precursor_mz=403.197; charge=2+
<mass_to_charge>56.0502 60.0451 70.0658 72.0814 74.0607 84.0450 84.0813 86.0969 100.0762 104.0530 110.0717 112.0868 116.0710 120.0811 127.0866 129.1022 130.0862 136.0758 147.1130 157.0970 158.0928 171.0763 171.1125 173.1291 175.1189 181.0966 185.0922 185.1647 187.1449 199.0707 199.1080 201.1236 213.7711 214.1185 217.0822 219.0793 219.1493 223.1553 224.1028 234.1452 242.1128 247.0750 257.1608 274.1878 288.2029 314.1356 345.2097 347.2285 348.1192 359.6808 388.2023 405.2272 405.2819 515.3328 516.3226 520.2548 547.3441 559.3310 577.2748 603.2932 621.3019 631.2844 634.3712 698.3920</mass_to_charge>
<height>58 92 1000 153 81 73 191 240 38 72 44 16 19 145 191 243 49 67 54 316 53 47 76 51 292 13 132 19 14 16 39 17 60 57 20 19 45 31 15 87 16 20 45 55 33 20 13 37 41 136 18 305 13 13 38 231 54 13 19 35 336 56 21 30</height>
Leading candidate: SPTDMVR
Conf.: 0.99
Alternative assignments: -
Modified residues: none; Share of listed intensity explained: 61%; Backbone bonds with an ion: 6 of 6; Source protein: Integrin alpha-2 domain-containing protein (DPMN_058602, A0A9D4C2H5); Organism: Dreissena polymorpha; Precursor neutral mass: 804.379 Da; Order not fixed by the main ion series: none
Ions assigned: 60.05 a1; 70.07 imm P; 72.08 imm V; 74.06 imm T; 104.05 imm M; 112.09 imm R-17; 157.10 a2; 158.09 y1-17; 171.11 internal-PT-28; 175.12 y1; 181.10 internal-PT-18; 185.09 b2; 199.07 internal-TD-18; 199.11 internal-PT; 217.08 internal-TD; 219.08 internal-DM-28; 247.08 internal-DM; 257.16 y2-17; 274.19 y2; 314.14 internal-PTD; 359.68 y6^2; 388.20 y3-17; 405.23 y3; 520.25 y4; 603.29 y5-18; 621.30 y5

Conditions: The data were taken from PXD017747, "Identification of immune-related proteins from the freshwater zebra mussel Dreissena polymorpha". The sample under study is from Dreissena polymorpha. The digestion used trypsin. The instrument used was Q Exactive HF.